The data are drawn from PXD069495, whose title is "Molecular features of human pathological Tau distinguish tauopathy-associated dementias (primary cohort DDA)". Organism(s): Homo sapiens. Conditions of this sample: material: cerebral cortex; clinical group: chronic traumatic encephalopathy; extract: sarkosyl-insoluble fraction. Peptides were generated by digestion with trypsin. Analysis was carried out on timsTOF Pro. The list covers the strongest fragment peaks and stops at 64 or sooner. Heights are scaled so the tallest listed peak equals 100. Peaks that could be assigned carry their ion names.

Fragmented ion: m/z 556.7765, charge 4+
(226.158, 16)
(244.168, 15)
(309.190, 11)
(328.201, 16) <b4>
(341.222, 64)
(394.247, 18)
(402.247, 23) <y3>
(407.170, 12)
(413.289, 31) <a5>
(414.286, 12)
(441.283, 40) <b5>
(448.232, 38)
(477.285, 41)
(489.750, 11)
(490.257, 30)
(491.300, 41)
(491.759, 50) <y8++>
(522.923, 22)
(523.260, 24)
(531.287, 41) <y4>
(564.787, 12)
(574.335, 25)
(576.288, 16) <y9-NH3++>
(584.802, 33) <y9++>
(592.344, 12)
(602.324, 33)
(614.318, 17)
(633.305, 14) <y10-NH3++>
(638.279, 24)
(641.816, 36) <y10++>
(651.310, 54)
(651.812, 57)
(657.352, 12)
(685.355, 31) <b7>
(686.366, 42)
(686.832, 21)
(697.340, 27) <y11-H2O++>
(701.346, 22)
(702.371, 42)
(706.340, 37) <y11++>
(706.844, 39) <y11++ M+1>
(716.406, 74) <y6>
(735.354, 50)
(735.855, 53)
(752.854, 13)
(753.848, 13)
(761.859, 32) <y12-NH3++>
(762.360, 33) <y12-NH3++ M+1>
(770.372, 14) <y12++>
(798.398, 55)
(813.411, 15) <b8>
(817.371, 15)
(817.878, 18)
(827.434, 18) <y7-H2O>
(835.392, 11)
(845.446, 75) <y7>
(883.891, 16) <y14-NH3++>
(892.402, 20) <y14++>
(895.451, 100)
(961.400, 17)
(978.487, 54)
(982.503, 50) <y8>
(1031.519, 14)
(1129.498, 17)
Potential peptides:
1. KAAGIDEQENWHEGKENIR	99%
Modified residues: none | Formula: C94H146N30O33 | Theoretical neutral mass: 2223.0669 Da | Mass error: +4.5 ppm | Intensity explained: 40% | Cleavages seen: 11 of 18 | Protein: Cytosol aminopeptidase (LAP3, P28838) | Stretches of unproven order: K1-G4, D6-E7, G14-K15, N17-R19